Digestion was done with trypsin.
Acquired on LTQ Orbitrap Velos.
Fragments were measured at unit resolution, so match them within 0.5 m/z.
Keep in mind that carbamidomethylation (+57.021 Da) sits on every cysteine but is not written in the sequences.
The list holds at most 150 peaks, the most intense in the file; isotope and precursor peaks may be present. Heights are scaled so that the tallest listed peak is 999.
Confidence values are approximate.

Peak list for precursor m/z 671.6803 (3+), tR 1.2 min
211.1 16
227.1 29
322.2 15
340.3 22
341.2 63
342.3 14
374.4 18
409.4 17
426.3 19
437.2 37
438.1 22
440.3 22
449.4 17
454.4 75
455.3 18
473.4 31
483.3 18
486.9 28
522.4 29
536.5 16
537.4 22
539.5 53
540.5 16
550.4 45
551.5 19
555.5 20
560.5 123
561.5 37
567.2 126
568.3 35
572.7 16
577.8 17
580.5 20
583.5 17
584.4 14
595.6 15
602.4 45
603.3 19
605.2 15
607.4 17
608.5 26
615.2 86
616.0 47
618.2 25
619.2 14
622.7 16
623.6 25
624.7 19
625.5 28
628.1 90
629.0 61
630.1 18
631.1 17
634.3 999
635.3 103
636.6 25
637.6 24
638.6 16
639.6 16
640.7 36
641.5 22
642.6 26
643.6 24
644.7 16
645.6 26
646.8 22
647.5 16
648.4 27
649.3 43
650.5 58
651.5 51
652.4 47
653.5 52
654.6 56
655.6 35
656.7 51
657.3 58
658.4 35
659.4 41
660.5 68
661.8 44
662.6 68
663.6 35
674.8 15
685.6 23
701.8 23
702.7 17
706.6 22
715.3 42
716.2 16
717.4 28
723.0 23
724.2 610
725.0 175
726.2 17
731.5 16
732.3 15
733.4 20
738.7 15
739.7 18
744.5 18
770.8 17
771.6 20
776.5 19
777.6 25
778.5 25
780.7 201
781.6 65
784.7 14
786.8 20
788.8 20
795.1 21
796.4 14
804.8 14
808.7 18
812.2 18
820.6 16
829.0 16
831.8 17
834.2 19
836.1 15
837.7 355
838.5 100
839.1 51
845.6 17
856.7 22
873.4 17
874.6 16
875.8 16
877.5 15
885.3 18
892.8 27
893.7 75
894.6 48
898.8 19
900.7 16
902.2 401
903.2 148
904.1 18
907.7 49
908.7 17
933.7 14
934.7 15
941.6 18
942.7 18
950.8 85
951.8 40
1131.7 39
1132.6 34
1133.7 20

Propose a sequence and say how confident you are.
LPENITPEFVRDEVAAGR
Est. probability: 99%

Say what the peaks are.
ion	m/z
b3	340.3
b4	454.4
b4 13C	455.3
y5	473.4
y10^2	560.5
b5	567.2
b5 13C	568.3
y6	602.4
y6 13C	603.3
y17-18^3	628.1
y17^3	634.3
y7	717.4
y13^2	724.2
y14^2	780.7
y15^2	837.7
y16^2	902.2
y17^2	950.8